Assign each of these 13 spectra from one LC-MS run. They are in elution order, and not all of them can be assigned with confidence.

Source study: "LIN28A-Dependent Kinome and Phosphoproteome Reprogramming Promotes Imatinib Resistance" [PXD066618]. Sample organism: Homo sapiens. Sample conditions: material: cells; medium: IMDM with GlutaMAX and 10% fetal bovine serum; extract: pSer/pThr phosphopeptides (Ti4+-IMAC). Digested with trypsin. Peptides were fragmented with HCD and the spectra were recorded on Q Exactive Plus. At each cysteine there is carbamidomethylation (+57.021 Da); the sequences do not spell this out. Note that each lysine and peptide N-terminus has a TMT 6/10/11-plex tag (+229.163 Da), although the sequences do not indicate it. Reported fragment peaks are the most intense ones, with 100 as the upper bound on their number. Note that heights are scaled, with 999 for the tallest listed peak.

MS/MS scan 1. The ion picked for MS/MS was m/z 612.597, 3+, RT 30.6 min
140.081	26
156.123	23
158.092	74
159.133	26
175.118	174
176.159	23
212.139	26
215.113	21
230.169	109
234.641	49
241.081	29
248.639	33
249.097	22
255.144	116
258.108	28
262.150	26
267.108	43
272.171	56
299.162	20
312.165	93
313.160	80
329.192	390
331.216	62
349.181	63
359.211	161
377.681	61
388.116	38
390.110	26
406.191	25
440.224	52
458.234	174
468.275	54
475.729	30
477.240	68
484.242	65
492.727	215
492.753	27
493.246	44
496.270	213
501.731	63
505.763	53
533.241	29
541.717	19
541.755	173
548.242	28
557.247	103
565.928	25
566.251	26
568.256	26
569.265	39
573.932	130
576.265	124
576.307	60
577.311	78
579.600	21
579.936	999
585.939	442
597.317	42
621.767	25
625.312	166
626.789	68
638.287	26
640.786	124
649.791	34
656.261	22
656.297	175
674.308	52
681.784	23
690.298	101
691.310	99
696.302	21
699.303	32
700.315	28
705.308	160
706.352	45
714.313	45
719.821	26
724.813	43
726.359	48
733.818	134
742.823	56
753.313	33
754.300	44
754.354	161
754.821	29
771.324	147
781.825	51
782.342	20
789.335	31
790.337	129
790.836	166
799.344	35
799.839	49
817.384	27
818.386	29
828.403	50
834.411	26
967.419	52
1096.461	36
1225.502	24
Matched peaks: {"y1 +R": 175.118, "y2 +P": 272.171, "y3 +G": 329.192, "y4 +E": 458.234, "y9++": 541.717, "b1 +E": 359.211, "b2 +H": 496.270, "b2++": 248.639, "b3 +E": 625.312, "b3++": 313.160, "b4 +E": 754.354, "b4++": 377.681, "b5++ +G": 406.191, "b6++ +R": 484.242, "b7++ +D": 541.755, "b10++ +S(+79.97)EE": 754.300, "y1-NH3": 158.092, "y2-NH3": 255.144, "y3-NH3": 312.165, "y4-H2O": 440.224, "y5-H2O": 569.265, "y6-H3PO4": 656.297, "y7-H3PO4": 771.324, "y9-H3PO4++": 492.727, "y10-H3PO4++": 557.247, "y11-H3PO4++": 621.767, "y12-H3PO4++": 690.298, "b6-NH3++": 475.729, "b7-NH3++": 533.241, "b8-H3PO4++": 576.265, "b9-H3PO4++": 640.786, "b10-H3PO4++": 705.308, "b11-H3PO4++": 733.818, "b12-H3PO4++": 782.342, "a1": 331.216, "a2": 468.275, "a3": 597.317, "a4": 726.359, "prec-H3PO4+++": 579.936, "int(HE-H2O)": 249.097, "int(HE)": 267.108, "intact tag": 230.169}
Top hit: EHEEGRDS(+79.97)EEGPR - 99%

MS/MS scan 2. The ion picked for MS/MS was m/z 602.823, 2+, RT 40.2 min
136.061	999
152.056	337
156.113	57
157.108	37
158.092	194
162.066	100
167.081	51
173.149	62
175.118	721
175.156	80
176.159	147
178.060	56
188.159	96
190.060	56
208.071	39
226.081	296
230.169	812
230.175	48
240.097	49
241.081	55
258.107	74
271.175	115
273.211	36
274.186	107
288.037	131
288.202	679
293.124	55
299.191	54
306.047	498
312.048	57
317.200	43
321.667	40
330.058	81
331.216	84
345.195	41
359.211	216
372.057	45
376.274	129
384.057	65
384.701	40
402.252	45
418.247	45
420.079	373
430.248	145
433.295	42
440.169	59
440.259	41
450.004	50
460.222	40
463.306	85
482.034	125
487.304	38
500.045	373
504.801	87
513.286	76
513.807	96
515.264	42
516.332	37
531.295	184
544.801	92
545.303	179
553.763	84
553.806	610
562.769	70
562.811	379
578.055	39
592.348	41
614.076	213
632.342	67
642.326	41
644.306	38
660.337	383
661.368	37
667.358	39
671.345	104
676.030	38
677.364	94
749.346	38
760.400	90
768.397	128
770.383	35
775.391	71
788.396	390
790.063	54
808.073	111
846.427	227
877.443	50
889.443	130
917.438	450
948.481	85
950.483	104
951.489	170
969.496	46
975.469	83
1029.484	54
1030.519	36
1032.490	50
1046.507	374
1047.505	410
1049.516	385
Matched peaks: {"y1 +R": 175.118, "y2 +I": 288.202, "y4 +QE": 545.303, "y6 +TE": 775.391, "y7 +A": 846.427, "b1 +E": 359.211, "b2 +A": 430.248, "b3 +T": 531.295, "b4 +E": 660.337, "b5 +Q": 788.396, "b6 +E": 917.438, "b7 +I": 1030.519, "y1-H2O": 157.108, "y1-NH3": 158.092, "y2-NH3": 271.175, "b3-H2O": 513.286, "b4-H2O": 642.326, "b5-H2O": 770.383, "a1": 331.216, "a2": 402.252, "a4": 632.342, "a5": 760.400, "a6": 889.443, "intact tag": 230.169}
Top hit: EATEQEIR - 99%

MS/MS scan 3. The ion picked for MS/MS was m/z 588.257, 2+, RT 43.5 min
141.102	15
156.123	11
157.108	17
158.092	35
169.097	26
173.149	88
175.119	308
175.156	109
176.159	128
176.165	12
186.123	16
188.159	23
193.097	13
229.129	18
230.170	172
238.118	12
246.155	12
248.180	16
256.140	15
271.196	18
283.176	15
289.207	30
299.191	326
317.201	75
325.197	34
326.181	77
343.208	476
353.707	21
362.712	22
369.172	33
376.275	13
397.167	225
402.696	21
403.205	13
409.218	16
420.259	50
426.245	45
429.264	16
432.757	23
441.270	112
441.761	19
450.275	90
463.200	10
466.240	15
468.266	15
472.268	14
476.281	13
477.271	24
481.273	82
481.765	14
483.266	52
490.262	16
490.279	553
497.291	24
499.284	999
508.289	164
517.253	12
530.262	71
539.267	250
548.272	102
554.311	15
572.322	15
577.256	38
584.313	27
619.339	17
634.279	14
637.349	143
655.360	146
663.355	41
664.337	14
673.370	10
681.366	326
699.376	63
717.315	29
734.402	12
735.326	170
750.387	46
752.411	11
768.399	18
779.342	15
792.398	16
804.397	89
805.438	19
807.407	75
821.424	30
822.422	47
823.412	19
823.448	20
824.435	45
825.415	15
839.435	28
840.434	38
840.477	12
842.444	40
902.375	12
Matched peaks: {"y1 +R": 175.119, "y2 +A": 246.155, "y3 +P": 343.208, "y7": 779.342, "b1 +S(+79.97)": 397.167, "y1-H2O": 157.108, "y1-NH3": 158.092, "y2-NH3": 229.129, "y3-H2O": 325.197, "y3-NH3": 326.181, "y4-H3PO4": 426.245, "y5-H3PO4": 483.266, "y6-H3PO4": 584.313, "y7-H3PO4": 681.366, "b3-H3PO4": 497.291, "b3-H2O": 577.256, "b4-H3PO4": 554.311, "b4-H2O": 634.279, "b5-H3PO4": 735.326, "a1": 369.172, "prec-H3PO4++": 539.267, "intact tag": 230.170}
Top hit: S(+79.97)PTGT(+79.97)PAR - 99%

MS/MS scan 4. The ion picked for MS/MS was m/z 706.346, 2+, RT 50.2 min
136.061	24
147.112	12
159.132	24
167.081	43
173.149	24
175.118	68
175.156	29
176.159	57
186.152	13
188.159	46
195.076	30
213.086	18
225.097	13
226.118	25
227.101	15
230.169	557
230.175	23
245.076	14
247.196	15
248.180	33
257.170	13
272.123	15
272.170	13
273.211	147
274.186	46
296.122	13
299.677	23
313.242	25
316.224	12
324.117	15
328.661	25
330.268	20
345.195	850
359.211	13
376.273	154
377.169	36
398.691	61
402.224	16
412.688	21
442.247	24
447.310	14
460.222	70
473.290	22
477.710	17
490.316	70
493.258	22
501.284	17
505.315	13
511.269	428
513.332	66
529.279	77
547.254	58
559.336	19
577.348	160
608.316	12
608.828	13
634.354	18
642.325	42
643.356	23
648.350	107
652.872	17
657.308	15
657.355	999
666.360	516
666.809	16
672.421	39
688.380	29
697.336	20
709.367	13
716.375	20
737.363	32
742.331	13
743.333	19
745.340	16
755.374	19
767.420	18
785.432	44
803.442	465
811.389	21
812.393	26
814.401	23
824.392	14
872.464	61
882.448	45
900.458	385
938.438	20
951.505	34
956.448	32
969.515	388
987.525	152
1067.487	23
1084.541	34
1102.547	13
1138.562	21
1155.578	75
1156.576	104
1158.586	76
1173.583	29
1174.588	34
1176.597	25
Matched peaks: {"y1 +K": 376.273, "y2 +N": 490.316, "y3 +S": 577.348, "y5 +PE": 803.442, "y5++": 402.224, "y7 +PS(+79.97)": 1067.487, "b1 +D": 345.195, "b2 +P": 442.247, "y2-NH3": 473.290, "y3-H2O": 559.336, "y4-H2O": 688.380, "y5-H2O": 785.432, "y6-H3PO4": 872.464, "y7-H3PO4": 969.515, "b3-H3PO4": 511.269, "b4-H3PO4": 608.316, "b5-H3PO4": 737.363, "b6-H3PO4": 824.392, "b7-H3PO4": 938.438, "prec-H3PO4++": 657.355, "prec-H2O++": 697.336, "int(PE)": 227.101, "intact tag": 230.169}
Top hit: DPS(+79.97)PESNK - 99%

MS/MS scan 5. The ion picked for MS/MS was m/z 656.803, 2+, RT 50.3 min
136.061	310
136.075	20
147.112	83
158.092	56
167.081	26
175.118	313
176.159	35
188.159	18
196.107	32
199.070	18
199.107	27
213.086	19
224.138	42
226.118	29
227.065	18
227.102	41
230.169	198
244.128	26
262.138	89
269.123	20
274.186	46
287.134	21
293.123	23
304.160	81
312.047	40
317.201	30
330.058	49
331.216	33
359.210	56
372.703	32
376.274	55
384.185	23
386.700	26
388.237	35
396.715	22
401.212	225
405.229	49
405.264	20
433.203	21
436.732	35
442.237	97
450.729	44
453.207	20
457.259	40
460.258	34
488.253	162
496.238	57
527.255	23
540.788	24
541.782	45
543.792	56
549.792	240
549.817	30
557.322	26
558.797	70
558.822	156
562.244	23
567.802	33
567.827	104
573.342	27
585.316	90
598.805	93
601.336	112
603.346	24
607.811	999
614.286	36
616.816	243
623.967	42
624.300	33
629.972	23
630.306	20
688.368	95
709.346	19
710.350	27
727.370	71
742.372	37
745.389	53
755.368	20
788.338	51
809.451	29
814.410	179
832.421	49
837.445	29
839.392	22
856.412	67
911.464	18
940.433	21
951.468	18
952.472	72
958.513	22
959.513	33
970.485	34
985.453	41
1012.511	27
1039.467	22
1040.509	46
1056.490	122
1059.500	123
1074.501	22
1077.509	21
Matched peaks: {"y1 +R": 175.118, "y2 +E": 304.160, "y3 +P": 401.212, "b1 +E": 359.210, "b2 +E": 488.253, "b3 +I": 601.336, "b4 +S": 688.368, "b5 +G": 745.389, "y1-NH3": 158.092, "y2-NH3": 287.134, "y3-NH3": 384.185, "y5-H3PO4": 527.255, "y6-H3PO4": 614.286, "y8-H3PO4": 856.412, "b6-H3PO4": 814.410, "b7-H3PO4": 911.464, "b8-H3PO4": 1040.509, "a1": 331.216, "a2": 460.258, "a3": 573.342, "prec-H3PO4++": 607.811, "int(PE-CO)": 199.107, "int(PE)": 227.102, "intact tag": 230.169}
Top hit: EEISGS(+79.97)PER - 99%

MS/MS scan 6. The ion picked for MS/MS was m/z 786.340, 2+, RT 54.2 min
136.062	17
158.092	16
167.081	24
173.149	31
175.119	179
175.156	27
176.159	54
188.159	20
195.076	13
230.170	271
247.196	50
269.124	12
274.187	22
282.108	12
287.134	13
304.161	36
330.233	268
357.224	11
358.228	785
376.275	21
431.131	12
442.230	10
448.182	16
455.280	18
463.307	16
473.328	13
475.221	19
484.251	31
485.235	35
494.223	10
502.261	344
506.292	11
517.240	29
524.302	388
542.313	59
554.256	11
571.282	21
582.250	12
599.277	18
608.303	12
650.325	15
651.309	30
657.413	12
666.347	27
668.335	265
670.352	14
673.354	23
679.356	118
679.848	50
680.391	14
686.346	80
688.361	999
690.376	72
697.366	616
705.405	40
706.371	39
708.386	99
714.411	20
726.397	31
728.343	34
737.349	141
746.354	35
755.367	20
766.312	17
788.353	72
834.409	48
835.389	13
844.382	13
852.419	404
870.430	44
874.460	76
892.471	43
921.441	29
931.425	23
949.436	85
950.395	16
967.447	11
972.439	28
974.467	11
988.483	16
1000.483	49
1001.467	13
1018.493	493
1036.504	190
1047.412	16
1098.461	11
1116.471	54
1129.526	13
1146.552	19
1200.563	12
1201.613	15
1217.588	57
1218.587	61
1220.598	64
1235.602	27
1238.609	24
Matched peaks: {"y1 +R": 175.119, "y2 +E": 304.161, "y4 +PT": 502.261, "y6 +PS(+79.97)": 766.312, "y8 +PS": 950.395, "b1 +Q": 358.228, "b2 +P": 455.280, "y1-NH3": 158.092, "y2-NH3": 287.134, "y4-H2O": 484.251, "y4-NH3": 485.235, "y5-H3PO4": 571.282, "y6-H3PO4": 668.335, "y7-H3PO4": 755.367, "y8-H3PO4": 852.419, "y10-H3PO4": 1116.471, "b3-H3PO4": 524.302, "b5-H3PO4": 708.386, "b5-H2O": 788.353, "b7-H3PO4": 972.439, "a1": 330.233, "prec-H3PO4++": 737.349, "intact tag": 230.170}
Top hit: QPS(+79.97)PSPS(+79.97)PTER - 95%

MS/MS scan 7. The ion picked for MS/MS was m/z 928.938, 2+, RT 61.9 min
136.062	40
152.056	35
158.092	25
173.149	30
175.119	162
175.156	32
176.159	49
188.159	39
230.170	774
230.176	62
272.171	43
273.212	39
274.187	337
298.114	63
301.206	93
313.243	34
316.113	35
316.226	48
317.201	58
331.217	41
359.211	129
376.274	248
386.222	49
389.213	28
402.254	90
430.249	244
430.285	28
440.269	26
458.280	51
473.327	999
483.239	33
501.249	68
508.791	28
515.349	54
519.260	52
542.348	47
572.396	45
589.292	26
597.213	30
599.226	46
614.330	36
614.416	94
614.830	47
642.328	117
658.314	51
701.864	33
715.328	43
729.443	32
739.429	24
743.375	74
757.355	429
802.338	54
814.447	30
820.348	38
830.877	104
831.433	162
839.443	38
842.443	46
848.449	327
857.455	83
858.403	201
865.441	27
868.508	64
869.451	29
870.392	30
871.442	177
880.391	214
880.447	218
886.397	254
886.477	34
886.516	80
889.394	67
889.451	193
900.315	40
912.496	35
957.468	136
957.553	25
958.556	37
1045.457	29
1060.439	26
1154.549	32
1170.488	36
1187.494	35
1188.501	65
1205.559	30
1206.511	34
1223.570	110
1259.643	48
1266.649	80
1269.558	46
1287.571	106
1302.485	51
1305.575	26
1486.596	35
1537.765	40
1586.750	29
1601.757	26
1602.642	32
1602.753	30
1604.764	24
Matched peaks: {"y1 +K": 376.274, "y2 +P": 473.327, "y3 +V": 572.396, "y6 +EQQ": 957.553, "b1 +S": 317.201, "b3 +S(+79.97)D": 599.226, "b6 +GED": 900.315, "b2-H3PO4": 386.222, "b3-H3PO4": 501.249, "b6-H3PO4": 802.338, "b9-H3PO4": 1187.494, "intact tag": 230.170}
Top hit: SS(+79.97)DGEDEQQVPK - 95%

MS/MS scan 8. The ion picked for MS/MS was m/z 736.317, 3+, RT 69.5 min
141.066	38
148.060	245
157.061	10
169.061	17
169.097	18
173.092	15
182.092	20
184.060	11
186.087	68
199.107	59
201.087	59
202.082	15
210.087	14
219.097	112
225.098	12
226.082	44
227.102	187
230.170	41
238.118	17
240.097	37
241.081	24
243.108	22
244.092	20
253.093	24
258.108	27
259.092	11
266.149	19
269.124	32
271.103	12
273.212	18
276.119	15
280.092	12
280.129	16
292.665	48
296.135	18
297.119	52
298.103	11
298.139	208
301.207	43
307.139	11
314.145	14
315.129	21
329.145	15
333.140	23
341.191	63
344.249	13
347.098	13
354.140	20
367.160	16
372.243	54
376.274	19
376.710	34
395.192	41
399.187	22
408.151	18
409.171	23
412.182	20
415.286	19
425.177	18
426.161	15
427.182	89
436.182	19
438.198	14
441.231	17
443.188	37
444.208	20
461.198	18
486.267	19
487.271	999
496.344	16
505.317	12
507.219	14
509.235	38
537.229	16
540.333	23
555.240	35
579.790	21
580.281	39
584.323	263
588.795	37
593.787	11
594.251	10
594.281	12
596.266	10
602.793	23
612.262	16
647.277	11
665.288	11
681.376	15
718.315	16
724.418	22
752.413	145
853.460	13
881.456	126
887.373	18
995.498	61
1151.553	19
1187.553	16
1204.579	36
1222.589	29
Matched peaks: {"y1 +E": 148.060, "y2 +A": 219.097, "y3 +G": 276.119, "y4 +G": 333.140, "y5 +Q": 461.198, "y9": 887.373, "b1 +A": 301.207, "b2 +A": 372.243, "b3 +D": 487.271, "b4 +P": 584.323, "b5 +P": 681.376, "b6 +A": 752.413, "b7 +E": 881.456, "b8 +N": 995.498, "y2-H2O": 201.087, "y3-H2O": 258.108, "y4-H2O": 315.129, "y5-H2O": 443.188, "b10-H3PO4": 1151.553, "b11-H3PO4": 1222.589, "a1": 273.212, "a2": 344.249, "a6": 724.418, "a7": 853.460, "int(PA)": 169.097, "int(QG)": 186.087, "int(PE-CO)": 199.107, "int(NS)": 202.082, "int(EN-H2O)": 226.082, "int(PE)": 227.102, "int(QGG)": 243.108, "int(EN)": 244.092, "int(PPA)": 266.149, "int(PAE-H2O)": 280.129, "int(PAE)": 298.139, "int(QGGA)": 314.145, "int(AEQ)": 329.145, "int(PPAE)": 395.192, "int(PAEN)": 412.182, "int(PEAE)": 427.182, "int(PPAEN)": 509.235, "int(PEAEQ)": 555.240, "int(PPAENS)": 596.266, "int(PEAEQG)": 612.262, "intact tag": 230.170}
Top hit: AADPPAENSS(+79.97)APEAEQGGAE - 60%; or AADPPAENS(+79.97)SAPEAEQGGAE - 40%
These differ only in where the modification sits.

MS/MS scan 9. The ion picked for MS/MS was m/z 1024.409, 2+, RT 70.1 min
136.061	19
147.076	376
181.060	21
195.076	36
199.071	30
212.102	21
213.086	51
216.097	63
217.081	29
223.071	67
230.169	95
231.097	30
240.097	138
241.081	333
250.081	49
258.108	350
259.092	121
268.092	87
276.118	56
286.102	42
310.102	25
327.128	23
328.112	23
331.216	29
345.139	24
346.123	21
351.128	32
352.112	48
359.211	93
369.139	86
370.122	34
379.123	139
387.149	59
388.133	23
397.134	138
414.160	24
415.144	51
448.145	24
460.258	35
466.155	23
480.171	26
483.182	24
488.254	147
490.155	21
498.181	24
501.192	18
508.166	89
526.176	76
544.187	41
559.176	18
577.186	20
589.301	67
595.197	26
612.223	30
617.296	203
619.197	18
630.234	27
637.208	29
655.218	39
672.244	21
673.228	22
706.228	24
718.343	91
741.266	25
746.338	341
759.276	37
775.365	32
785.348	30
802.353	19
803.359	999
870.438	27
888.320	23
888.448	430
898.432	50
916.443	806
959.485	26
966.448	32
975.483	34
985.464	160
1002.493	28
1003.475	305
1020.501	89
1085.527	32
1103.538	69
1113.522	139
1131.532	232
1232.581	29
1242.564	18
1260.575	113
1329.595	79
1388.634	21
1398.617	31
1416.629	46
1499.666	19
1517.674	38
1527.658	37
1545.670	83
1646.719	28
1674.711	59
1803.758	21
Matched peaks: {"y1 +Q": 147.076, "y2 +E": 276.118, "b1 +E": 359.211, "b2 +E": 488.254, "b3 +E": 617.296, "b4 +E": 746.338, "b5 +G": 803.359, "b6 +I": 916.443, "b7 +S": 1003.475, "b8 +Q": 1131.532, "b9 +E": 1260.575, "y2-H2O": 258.108, "y2-NH3": 259.092, "y3-H2O": 387.149, "y3-NH3": 388.133, "b5-H2O": 785.348, "b6-H2O": 898.432, "b7-H2O": 985.464, "b8-H2O": 1113.522, "b9-H2O": 1242.564, "b10-H3PO4": 1329.595, "b11-H3PO4": 1416.629, "b12-H3PO4": 1545.670, "b13-H3PO4": 1674.711, "b14-H3PO4": 1803.758, "a1": 331.216, "a2": 460.258, "a3": 589.301, "a4": 718.343, "a5": 775.365, "a6": 888.448, "a7": 975.483, "a8": 1103.538, "a9": 1232.581, "int(SE-H2O)": 199.071, "int(SQ)": 216.097, "int(SE)": 217.081, "int(SQE-H2O)": 327.128, "int(SEE-H2O)": 328.112, "int(SQE)": 345.139, "int(SEE)": 346.123, "intact tag": 230.169}
Top hit: EEEEGISQES(+79.97)SEEEQ - 75%; or EEEEGISQESS(+79.97)EEEQ - 20%
These differ only in where the modification sits.

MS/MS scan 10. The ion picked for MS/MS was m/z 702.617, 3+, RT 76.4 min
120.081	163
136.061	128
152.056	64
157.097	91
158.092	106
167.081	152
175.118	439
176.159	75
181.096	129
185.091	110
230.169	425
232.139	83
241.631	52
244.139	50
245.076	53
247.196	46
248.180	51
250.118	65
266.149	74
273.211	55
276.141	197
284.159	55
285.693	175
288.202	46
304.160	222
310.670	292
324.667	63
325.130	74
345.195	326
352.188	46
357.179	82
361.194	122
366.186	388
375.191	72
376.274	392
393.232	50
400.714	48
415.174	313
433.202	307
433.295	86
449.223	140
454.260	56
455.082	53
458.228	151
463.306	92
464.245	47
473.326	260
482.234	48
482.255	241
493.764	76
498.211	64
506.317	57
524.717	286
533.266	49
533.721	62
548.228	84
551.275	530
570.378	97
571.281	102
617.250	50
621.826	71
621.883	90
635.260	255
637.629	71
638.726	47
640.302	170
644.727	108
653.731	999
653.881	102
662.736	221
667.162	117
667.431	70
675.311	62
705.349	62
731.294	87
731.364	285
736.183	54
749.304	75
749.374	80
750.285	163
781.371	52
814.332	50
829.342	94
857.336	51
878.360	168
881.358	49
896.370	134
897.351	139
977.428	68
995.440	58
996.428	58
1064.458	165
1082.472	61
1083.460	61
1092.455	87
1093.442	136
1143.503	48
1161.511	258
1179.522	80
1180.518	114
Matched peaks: {"y1 +R": 175.118, "y2 +E": 304.160, "y3 +E": 433.202, "y4 +D": 548.228, "y5 +S": 635.260, "y6 +N": 749.304, "y7 +F": 896.370, "y8 +V": 995.440, "y9 +S": 1082.472, "y10 +P": 1179.522, "b1 +D": 345.195, "b2 +H": 482.255, "b2++": 241.631, "b3++ +S(+79.97)": 325.130, "y1-NH3": 158.092, "y5-H2O": 617.250, "y6-H2O": 731.294, "y7-H2O": 878.360, "y8-H2O": 977.428, "y9-H2O": 1064.458, "y10-H2O": 1161.511, "b2-H2O": 464.245, "b3-H3PO4": 551.275, "b3-H3PO4++": 276.141, "b4-H3PO4++": 324.667, "b5-H3PO4": 829.342, "b5-H3PO4++": 415.174, "a2": 454.260, "int(PSV-H2O)": 266.149, "int(PSV)": 284.159, "imm. F": 120.081, "intact tag": 230.169, "y10 iso1": 1180.518}
Top hit: DHS(+79.97)PT(+79.97)PSVFNSDEER - 65%; or DHS(+79.97)PTPS(+79.97)VFNSDEER - 35%
These differ only in where the modification sits.

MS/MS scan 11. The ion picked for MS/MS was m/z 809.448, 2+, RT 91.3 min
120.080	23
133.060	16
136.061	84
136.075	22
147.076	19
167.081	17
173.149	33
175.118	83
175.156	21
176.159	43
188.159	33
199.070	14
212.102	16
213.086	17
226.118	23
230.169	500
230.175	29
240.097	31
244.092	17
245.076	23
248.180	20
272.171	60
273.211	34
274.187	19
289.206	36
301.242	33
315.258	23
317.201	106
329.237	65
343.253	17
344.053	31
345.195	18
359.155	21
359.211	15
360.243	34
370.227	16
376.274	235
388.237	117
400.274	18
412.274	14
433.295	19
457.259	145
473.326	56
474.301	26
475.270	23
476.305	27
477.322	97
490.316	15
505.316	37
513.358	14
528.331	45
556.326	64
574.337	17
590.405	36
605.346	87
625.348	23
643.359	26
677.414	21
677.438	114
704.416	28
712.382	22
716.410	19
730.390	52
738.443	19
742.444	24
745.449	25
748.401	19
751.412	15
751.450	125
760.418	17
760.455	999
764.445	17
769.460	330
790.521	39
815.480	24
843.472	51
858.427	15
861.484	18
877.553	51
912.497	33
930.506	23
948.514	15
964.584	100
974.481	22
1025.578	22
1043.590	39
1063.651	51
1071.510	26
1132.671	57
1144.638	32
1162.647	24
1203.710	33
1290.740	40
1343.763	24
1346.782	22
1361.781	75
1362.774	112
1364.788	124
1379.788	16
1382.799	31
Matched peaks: {"y1 +K": 376.274, "y2 +T": 477.322, "y3 +L": 590.405, "y4 +S": 677.438, "y5 +I": 790.521, "y6 +S": 877.553, "y7 +S": 964.584, "y8 +V": 1063.651, "b1 +S": 317.201, "b2 +A": 388.237, "y9-H3PO4": 1132.671, "y10-H3PO4": 1203.710, "b2-H2O": 370.227, "b3-H3PO4": 457.259, "b4-H3PO4": 556.326, "b5-H3PO4": 643.359, "b6-H3PO4": 730.390, "b7-H3PO4": 843.472, "b8-H3PO4": 930.506, "b9-H3PO4": 1043.590, "b10-H3PO4": 1144.638, "a1": 289.206, "a2": 360.243, "prec-H3PO4++": 760.455, "intact tag": 230.169}
Top hit: SAS(+79.97)VSSISLTK - 95%

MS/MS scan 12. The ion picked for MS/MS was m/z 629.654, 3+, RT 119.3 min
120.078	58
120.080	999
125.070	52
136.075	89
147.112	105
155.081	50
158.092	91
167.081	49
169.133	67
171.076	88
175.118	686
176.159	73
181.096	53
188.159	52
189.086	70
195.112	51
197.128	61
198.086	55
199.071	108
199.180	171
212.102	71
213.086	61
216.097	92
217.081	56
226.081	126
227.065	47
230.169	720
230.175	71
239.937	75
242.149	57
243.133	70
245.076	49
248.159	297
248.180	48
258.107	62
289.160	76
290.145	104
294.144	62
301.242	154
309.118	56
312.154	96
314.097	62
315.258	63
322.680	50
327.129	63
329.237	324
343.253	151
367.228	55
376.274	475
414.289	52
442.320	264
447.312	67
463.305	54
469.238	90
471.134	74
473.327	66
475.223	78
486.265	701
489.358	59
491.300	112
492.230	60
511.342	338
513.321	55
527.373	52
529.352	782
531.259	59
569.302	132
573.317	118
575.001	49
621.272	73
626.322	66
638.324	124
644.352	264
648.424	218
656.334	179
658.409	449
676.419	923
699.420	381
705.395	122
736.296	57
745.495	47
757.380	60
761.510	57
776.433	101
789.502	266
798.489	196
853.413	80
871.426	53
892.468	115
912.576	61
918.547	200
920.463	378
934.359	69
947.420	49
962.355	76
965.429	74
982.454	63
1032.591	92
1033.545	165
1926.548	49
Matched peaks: {"y1 +R": 175.118, "y2 +D": 290.145, "y3++ +V": 195.112, "y4 +P": 486.265, "b1 +V": 329.237, "b2 +I": 442.320, "b3 +S": 529.352, "b4 +F": 676.419, "b5 +I": 789.502, "b6 +E": 918.547, "b7 +N": 1032.591, "y1-NH3": 158.092, "y4-NH3": 469.238, "y5-H3PO4": 569.302, "y6-H3PO4": 656.334, "y6-H2O": 736.296, "y7-H3PO4": 757.380, "y8-H3PO4": 871.426, "b3-H2O": 511.342, "b4-H2O": 658.409, "a1": 301.242, "a4": 648.424, "a5": 761.510, "int(PV-CO)": 169.133, "int(TS-H2O)": 171.076, "int(TS)": 189.086, "int(PV)": 197.128, "int(NT-H2O)": 198.086, "int(NT)": 216.097, "int(IE)": 243.133, "int(PVD)": 312.154, "imm. F": 120.080, "intact tag": 230.169}
Top hit: VISFIENTST(+79.97)PVDR - 90%; or VISFIENTS(+79.97)TPVDR - 5%
These differ only in where the modification sits.

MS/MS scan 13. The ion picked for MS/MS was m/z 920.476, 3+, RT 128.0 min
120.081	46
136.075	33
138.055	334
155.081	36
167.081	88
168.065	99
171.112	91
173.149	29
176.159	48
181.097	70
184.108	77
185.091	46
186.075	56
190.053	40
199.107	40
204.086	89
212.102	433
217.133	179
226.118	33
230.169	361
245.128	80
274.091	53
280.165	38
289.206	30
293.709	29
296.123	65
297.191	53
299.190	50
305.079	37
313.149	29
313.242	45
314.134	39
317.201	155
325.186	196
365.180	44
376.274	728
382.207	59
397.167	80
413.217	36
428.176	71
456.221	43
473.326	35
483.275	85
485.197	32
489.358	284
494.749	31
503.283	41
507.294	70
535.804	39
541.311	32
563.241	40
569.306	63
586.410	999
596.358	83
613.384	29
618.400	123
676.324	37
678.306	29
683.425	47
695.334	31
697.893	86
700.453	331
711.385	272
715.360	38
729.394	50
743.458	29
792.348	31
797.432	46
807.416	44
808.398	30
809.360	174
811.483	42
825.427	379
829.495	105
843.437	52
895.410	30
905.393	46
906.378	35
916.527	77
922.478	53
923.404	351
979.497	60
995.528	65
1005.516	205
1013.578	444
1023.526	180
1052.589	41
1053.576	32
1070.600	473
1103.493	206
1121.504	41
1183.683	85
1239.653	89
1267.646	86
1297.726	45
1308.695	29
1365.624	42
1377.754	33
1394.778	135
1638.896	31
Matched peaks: {"y1 +K": 376.274, "y2 +L": 489.358, "y3 +P": 586.410, "y3++": 293.709, "y4 +N": 700.453, "y5 +E": 829.495, "y6 +S": 916.527, "y7 +P": 1013.578, "y7++": 507.294, "y8 +G": 1070.600, "y8++": 535.804, "y9 +L": 1183.683, "y10 +N": 1297.726, "y11 +P": 1394.778, "y11++": 697.893, "y13 +PF": 1638.896, "b1 +S(+79.97)": 397.167, "b5": 809.360, "b6 +N": 923.404, "b8 +PT": 1121.504, "b10 +PF": 1365.624, "y4-NH3": 683.425, "y5-H2O": 811.483, "y8-H2O": 1052.589, "y8-NH3": 1053.576, "y11-NH3": 1377.754, "b3-H3PO4": 483.275, "b3-H2O": 563.241, "b4-H3PO4": 596.358, "b4-H2O": 676.324, "b5-H3PO4": 711.385, "b6-H3PO4": 825.427, "b6-H2O": 905.393, "b6-NH3": 906.378, "b7-H3PO4": 922.478, "b8-H3PO4": 1023.526, "b8-H2O": 1103.493, "b10-H3PO4": 1267.646, "a6": 895.410, "int(GP)": 155.081, "int(PS-H2O)": 167.081, "int(LG)": 171.112, "int(PT-H2O)": 181.097, "int(NP-CO)": 184.108, "int(PS)": 185.091, "int(PT)": 199.107, "int(NP)": 212.102, "int(PF-CO)": 217.133, "int(PF)": 245.128, "int(PSE-H2O)": 296.123, "int(NPT)": 313.149, "int(PSE)": 314.134, "int(PNL)": 325.186, "int(PNLG)": 382.207, "int(DNPT)": 428.176, "int(PFPN)": 456.221, "int(PFPNL)": 569.306, "imm. F": 120.081, "intact tag": 230.169}
Top hit: S(+79.97)PSLDNPTPFPNLGPSENPLK - 85%; or SPS(+79.97)LDNPTPFPNLGPSENPLK - 15%
These differ only in where the modification sits.